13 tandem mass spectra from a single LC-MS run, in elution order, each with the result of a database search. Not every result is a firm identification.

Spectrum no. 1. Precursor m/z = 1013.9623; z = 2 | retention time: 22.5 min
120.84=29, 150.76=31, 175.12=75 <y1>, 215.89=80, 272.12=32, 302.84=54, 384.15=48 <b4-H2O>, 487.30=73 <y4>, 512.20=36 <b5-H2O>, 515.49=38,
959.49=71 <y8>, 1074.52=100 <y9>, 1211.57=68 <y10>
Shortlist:
#1 ESANQSAQHDTQNEALQR - 90%
Calculated mass: 2025.9100 Da; Precursor mass error: +0.0 ppm

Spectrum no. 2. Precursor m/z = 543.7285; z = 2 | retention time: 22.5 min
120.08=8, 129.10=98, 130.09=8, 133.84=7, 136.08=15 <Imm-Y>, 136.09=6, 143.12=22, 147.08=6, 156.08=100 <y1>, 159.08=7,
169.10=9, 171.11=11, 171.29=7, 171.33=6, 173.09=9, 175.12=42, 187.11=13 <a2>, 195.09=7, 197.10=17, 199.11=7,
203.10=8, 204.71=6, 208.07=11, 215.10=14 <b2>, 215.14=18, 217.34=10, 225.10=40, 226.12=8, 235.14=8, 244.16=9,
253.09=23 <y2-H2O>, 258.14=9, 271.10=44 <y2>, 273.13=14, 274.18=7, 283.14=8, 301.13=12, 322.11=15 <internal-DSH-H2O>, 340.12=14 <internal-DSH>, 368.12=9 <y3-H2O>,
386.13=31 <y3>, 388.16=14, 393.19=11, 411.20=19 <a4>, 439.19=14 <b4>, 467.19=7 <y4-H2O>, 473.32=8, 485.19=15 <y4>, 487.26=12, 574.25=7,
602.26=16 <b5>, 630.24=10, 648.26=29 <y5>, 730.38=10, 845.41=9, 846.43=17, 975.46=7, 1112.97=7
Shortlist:
#1 VDSHYVDDH - 99%
Calculated mass: 1085.4414 Da; Precursor mass error: +1.0 ppm

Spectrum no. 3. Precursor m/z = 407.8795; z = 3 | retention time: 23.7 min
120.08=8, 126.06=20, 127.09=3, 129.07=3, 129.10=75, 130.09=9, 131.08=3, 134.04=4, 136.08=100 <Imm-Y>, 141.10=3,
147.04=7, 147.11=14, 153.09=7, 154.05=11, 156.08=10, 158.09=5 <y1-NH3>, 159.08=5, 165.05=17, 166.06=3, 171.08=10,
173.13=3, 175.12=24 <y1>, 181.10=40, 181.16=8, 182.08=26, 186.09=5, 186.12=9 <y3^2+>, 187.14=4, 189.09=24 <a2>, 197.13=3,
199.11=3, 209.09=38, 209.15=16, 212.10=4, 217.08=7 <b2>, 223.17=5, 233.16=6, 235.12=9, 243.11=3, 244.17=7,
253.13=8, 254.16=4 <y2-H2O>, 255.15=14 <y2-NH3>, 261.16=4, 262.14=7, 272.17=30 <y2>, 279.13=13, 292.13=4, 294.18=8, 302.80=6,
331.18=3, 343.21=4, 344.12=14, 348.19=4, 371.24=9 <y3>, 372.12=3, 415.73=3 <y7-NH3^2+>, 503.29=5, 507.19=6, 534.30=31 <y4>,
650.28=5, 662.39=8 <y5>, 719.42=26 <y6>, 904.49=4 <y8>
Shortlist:
#1 SETGQGKYVPR - 99%
Calculated mass: 1220.6149 Da; Precursor mass error: +1.4 ppm

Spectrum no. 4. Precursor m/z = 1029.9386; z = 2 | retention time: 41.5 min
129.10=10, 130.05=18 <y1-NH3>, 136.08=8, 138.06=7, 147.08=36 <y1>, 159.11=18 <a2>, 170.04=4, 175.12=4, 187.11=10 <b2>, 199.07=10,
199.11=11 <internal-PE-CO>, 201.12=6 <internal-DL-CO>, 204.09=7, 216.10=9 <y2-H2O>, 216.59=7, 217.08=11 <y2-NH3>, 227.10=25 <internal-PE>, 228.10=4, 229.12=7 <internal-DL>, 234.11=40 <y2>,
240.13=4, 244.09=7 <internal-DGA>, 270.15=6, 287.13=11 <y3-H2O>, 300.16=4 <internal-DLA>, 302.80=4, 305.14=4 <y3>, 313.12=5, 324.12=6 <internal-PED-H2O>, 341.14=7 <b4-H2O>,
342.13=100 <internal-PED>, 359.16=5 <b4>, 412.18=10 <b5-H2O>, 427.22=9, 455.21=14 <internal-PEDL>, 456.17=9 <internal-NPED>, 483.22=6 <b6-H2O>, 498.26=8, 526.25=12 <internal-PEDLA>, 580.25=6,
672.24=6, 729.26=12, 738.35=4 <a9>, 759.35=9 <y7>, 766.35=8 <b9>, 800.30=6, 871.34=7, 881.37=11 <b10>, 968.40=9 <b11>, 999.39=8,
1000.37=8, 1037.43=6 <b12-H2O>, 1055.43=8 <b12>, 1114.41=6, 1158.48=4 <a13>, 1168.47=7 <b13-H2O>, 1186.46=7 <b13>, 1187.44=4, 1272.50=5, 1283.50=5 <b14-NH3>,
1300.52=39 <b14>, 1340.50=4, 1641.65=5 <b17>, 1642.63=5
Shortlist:
#1 SVDGAAAGHDSSMNPEDLASQ - 99%
Calculated mass: 2057.8596 Da; Precursor mass error: +1.5 ppm

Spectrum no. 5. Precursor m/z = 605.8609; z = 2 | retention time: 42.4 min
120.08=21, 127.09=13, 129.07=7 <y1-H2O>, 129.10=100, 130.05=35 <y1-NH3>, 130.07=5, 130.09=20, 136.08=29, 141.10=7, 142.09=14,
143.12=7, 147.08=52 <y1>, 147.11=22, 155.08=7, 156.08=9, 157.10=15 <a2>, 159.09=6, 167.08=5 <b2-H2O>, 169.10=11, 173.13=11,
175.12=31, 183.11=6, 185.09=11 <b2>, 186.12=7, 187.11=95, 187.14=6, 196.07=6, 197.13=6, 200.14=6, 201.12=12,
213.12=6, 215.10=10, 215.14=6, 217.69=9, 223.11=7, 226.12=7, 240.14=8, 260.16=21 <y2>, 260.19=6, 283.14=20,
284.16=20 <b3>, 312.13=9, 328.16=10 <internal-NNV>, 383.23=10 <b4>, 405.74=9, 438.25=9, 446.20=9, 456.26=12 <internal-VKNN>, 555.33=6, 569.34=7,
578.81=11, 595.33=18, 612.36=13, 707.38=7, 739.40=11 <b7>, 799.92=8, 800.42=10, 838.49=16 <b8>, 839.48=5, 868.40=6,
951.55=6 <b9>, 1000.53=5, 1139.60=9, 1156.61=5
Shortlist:
#1 SPVVKNNVIIQ - 99%
Calculated mass: 1209.7081 Da; Precursor mass error: -0.7 ppm

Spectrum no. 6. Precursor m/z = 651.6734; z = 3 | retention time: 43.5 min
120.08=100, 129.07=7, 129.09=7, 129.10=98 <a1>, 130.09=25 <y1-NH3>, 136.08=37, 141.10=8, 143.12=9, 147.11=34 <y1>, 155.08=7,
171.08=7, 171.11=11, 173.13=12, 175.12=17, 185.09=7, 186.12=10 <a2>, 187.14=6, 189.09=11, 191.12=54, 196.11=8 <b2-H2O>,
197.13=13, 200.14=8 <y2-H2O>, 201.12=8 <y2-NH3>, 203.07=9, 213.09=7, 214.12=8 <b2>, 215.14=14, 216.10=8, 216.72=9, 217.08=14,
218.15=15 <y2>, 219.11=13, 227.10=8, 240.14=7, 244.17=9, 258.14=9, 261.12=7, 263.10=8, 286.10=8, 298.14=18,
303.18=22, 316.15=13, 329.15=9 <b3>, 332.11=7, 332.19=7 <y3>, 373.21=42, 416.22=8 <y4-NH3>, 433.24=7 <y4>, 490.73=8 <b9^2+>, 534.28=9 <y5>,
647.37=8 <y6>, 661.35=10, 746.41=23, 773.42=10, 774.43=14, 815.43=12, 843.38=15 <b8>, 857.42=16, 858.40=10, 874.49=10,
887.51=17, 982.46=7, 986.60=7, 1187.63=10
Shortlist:
#1 [Formyl]-KGDATNLDHVQVLTTNAK - 50%
#2 K[Formyl]GDATNLDHVQVLTTNAK - 25%

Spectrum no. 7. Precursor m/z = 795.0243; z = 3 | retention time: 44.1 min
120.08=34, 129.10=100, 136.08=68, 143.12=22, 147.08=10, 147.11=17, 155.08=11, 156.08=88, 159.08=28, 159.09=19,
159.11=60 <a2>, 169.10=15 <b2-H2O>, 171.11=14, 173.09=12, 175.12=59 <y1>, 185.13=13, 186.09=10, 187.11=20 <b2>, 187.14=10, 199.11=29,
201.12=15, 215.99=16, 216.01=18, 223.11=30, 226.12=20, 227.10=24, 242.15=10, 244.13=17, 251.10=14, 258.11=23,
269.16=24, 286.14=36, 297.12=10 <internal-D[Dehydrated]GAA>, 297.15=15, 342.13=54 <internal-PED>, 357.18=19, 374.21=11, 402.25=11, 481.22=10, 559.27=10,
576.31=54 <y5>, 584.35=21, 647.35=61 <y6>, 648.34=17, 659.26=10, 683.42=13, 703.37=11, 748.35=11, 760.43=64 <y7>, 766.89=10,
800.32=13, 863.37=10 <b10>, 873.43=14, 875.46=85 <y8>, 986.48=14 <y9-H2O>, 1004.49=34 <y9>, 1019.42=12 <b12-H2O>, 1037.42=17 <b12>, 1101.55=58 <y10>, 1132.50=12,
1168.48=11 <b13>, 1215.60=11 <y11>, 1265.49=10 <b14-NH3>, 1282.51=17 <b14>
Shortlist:
#1 SVD[Dehydrated]GAAAGHDSSMNPEDLASQSVR - 20%
#2 SVDGAAAGHD[Dehydrated]SSMNPEDLASQSVR - 15%

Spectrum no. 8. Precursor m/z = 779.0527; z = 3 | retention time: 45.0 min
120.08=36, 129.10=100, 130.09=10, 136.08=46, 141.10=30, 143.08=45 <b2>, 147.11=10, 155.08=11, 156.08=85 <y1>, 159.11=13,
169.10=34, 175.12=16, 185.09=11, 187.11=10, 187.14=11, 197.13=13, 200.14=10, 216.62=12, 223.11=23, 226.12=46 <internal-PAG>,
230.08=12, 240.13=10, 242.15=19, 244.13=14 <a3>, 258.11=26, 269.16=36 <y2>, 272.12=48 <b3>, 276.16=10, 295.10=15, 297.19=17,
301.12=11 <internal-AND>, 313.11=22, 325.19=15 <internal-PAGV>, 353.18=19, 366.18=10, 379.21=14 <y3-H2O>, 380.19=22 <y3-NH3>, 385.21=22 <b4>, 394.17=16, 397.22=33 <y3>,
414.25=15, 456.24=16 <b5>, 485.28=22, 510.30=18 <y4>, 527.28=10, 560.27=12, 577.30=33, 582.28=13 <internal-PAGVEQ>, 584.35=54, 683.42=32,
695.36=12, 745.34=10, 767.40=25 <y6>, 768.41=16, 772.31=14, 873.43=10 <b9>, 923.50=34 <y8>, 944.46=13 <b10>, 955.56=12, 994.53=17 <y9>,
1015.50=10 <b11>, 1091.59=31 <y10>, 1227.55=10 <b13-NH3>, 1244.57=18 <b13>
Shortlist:
#1 AAELAKDSSAANDPAGVEQIQLH - 99%
Calculated mass: 2334.1452 Da; Precursor mass error: -3.8 ppm

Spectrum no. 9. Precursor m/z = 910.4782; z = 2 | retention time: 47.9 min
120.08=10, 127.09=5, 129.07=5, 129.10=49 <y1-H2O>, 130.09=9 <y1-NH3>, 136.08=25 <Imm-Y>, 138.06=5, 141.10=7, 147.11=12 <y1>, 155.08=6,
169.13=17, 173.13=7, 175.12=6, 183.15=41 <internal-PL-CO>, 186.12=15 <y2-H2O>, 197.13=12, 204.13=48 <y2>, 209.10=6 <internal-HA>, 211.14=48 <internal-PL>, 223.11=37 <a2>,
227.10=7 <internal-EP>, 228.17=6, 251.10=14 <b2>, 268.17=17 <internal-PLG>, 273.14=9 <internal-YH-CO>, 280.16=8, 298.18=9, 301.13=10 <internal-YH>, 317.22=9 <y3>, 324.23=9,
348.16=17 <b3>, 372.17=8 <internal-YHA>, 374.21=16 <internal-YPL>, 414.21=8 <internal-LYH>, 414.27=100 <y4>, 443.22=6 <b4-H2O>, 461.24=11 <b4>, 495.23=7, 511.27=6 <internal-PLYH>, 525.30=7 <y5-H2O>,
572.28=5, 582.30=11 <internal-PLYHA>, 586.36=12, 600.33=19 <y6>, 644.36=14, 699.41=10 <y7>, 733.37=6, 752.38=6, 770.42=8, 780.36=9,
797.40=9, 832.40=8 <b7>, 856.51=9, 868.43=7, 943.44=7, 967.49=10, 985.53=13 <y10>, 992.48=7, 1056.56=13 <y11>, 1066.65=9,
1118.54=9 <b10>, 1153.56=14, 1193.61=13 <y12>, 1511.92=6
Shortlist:
#1 SYPLYHASQAVGEPLGK at M+3 - 90%
Calculated mass: 1815.9155 Da

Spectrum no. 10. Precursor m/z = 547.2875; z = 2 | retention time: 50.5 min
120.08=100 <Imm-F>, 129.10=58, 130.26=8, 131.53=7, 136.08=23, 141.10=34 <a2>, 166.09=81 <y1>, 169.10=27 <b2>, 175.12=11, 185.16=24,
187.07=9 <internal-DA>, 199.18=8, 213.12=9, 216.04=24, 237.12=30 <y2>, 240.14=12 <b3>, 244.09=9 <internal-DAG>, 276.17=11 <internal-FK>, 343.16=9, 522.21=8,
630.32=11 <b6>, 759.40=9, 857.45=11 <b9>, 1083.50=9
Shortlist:
#1 APAFKDAGVAF - 99%
Calculated mass: 1092.5604 Da; Precursor mass error: +0.0 ppm

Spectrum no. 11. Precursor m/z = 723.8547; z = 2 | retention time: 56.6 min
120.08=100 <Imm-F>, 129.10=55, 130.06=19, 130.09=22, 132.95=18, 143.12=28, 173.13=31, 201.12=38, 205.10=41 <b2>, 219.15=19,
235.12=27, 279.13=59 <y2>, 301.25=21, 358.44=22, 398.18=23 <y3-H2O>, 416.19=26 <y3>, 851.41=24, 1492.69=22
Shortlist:
#1 FGISDLNANVHPY - 85%
Calculated mass: 1445.6939 Da; Precursor mass error: +0.6 ppm

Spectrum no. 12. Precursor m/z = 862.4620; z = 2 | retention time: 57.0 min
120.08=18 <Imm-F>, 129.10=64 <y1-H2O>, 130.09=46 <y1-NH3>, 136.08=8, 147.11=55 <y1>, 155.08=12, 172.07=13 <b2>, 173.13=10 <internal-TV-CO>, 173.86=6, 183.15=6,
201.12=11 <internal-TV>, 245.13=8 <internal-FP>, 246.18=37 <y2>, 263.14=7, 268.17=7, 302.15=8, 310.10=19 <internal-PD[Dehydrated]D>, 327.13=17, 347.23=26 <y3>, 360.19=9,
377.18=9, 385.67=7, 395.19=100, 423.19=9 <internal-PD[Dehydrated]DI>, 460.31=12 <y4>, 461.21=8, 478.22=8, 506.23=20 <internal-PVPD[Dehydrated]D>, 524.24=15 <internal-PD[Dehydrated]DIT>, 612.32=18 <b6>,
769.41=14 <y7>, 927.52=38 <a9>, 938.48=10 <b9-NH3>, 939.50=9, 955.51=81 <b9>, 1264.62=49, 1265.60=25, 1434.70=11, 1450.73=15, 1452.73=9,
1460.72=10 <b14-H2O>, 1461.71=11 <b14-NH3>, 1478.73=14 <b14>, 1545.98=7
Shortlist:
#1 GNANVRFPVPD[Dehydrated]DITVK - 20%
#2 GNANVRFPVPDD[Dehydrated]ITVK - 20%

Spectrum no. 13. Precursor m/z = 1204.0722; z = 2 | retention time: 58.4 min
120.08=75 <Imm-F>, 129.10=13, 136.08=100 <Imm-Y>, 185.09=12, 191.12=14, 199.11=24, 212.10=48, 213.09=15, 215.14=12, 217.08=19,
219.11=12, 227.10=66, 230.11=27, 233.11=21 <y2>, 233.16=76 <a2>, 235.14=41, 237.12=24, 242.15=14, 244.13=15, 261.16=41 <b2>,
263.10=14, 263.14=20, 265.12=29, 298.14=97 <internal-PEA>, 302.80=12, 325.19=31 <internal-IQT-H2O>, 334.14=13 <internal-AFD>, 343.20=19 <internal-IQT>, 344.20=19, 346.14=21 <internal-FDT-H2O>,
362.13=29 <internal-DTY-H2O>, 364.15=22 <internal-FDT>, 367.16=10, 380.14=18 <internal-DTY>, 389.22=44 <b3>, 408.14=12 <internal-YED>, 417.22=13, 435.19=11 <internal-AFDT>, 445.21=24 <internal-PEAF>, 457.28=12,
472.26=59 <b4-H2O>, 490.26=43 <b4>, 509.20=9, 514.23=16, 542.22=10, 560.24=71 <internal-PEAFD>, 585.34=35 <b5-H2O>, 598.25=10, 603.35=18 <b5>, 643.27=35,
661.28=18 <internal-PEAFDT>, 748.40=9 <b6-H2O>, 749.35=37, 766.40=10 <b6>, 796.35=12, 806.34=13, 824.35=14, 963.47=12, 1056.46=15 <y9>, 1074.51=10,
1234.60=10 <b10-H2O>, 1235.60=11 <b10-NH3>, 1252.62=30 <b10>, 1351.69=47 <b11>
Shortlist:
#1 FIQTLYEDKNVPEAFDTYVD - 90%
Calculated mass: 2406.1267 Da; Precursor mass error: +1.3 ppm

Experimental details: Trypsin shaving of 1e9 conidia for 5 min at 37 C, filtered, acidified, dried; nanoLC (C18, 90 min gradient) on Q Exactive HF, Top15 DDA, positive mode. Recorded for this sample: material: conidial surface peptides (trypsin shaving); medium: potato dextrose agar. The digestion used trypsin. Note that the instrument was Q Exactive HF.